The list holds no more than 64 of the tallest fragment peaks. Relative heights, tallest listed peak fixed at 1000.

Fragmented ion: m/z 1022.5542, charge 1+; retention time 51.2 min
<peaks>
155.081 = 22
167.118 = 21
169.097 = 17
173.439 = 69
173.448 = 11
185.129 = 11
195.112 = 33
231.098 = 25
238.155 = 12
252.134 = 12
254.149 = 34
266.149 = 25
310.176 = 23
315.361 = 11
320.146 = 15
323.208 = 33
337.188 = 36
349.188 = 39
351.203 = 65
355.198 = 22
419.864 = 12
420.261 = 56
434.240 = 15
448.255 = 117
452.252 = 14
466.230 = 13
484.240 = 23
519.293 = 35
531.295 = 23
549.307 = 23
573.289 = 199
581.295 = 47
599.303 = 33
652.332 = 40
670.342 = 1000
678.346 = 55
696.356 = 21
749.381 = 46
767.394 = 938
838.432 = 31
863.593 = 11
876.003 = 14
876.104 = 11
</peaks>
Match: AIAPPPGVTEA
ID confidence: 0.99
Alternative assignments: none found
Modified residues: none | Elemental formula: C46H75N11O15 | Calculated monoisotopic mass: 1021.5444 Da | Precursor mass error: +2.5 ppm | Cleavages seen: 5 of 10 | Protein match: Armadillo repeat-containing X-linked protein 2 (ARMCX2, Q7L311) | Location: 138-148
Fragment matches: 670.34 (y7), 767.39 (y8), 573.29 (y6), 448.26 (internal PPPGV), 351.20 (internal PPGV), 581.30 (internal PPGVTE), 749.38 (y8-H2O), 652.33 (y7-H2O), 349.19 (internal PPPG), 254.15 (internal PGV), 195.11 (internal PP), 838.43 (y9), 231.10 (internal TE), 266.15 (internal APP), 484.24 (internal PGVTE), 549.31 (internal PPPGVT), 355.20 (internal PGVT), 155.08 (internal PG), 167.12 (internal PP-CO), 169.10 (internal AP), 320.15 (y3), 452.25 (internal PPGVT), 252.13 (internal PPG), 185.13 (b2)

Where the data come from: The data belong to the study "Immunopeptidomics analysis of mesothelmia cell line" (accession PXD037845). Sample origin: Homo sapiens. HLA class I immunopeptidome of a patient-derived epithelioid mesothelioma cell line, explored to find candidate tumor antigens (cancer testis antigens, endogenous retrovirus-derived and modified peptides) for vaccines. HLA-I peptides were immunoprecipitated from one cell line and fractionated into 10 pooled RP-HPLC fractions, each analysed by LC-MS/MS. The samples were not digested with a protease. Data acquired on Orbitrap Fusion.